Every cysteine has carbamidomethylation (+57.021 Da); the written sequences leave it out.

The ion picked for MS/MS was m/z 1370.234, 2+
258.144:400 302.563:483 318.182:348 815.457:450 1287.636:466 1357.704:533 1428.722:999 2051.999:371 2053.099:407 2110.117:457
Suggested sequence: VIVFATGPAAEAAIAAGADEVGGAELIQK [uncertain, 60%]
Labelled peaks: 258.14 = y2-NH3 | 318.18 = VFA internal | 815.46 = y8 | 1357.70 = y14 | 1428.72 = y15 | 2110.12 = b24

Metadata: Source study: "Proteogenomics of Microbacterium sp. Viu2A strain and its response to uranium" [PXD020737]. Sample species: Microbacterium sp. Conditions of this sample: strain: Viu2A. Proteins were cut into peptides with trypsin. The instrument was Q Exactive HF.